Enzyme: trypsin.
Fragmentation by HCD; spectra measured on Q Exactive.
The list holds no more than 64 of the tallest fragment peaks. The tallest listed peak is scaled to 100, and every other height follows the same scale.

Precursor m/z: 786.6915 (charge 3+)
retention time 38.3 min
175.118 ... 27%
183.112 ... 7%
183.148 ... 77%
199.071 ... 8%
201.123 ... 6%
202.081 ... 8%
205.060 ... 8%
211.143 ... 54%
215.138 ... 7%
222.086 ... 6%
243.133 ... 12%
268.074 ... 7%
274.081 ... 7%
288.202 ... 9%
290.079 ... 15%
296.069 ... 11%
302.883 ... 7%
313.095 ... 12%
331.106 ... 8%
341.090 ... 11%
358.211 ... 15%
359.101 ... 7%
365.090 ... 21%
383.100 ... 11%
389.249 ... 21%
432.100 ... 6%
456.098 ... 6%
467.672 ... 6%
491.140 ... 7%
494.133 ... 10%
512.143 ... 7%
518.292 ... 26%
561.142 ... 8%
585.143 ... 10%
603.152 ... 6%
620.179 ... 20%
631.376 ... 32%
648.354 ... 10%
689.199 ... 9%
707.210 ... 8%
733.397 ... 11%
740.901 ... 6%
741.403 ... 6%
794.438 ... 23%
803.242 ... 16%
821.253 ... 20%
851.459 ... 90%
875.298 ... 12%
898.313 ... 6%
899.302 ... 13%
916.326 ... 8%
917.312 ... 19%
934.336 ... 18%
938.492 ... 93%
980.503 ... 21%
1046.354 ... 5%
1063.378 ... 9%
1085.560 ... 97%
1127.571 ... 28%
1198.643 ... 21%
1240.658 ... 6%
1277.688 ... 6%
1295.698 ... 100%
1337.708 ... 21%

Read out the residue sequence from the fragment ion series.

With a charge of 3+, the precursor at m/z 786.6915 amounts to 2357.053 Da as a neutral molecule.

The y series goes from the C-terminus, and its starting value is water plus a proton (19.018):
y1 175.118: +156.100 = R
y2 288.202: +113.084 = L/I
y3 389.249: +101.047 = T
y4 518.292: +129.043 = E
y5 631.376: +113.084 = L/I
y6 794.438: +163.062 = Y
y7 851.459: +57.021 = G
y8 938.492: +87.033 = S
y9 1085.560: +147.068 = F
y10 1198.643: +113.083 = L/I
y11 1295.698: +97.055 = P
From the last y ion up to MH+: 1062.36 = an open gap

For the b series, read from the N-terminus and start from a proton (1.007):
b? 331.106: +330.099 = an open gap
b? 491.140: +160.034 = C(+57.02)
b? 620.179: +129.039 = E
b? 707.210: +87.031 = S
b? 821.253: +114.043 = N
b? 934.336: +113.083 = L/I
b? 1063.378: +129.042 = E

The steps fix <gap 330.099>C[Carbamidomethyl]ESNLEPLFSGYLETLR, where a mass stands for residues that they leave open. Leu and Ile weigh the same, so both are written L.

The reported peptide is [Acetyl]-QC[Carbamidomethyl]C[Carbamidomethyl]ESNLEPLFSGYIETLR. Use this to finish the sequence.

- [Acetyl]-QC[Carbamidomethyl]: calculated 330.100, observed 330.099
The whole peptide comes to 2357.067 Da, against 2357.053 measured.

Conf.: high, 85%
Peak annotations: 175.12 [y1], 288.20 [y2], 389.25 [y3], 518.29 [y4], 631.38 [y5], 794.44 [y6], 851.46 [y7], 938.49 [y8], 1085.56 [y9], 1198.64 [y10], 1295.70 [y11], 648.35 [y11 2+], 331.11 [b2], 491.14 [b3], 620.18 [b4], 707.21 [b5], 821.25 [b6], 934.34 [b7], 1063.38 [b8], 1277.69 [y11-H2O], 313.10 [b2-H2O], 603.15 [b4-NH3], 689.20 [b5-H2O], 803.24 [b6-H2O], 916.33 [b7-H2O], 917.31 [b7-NH3], 1046.35 [b8-NH3], 183.15 [internal PL-CO], 202.08 [internal SN], 211.14 [internal PL], 215.14 [internal TL], 243.13 [internal LE], 290.08 [internal C[Carbamidomethyl]E], 358.21 [internal PLF]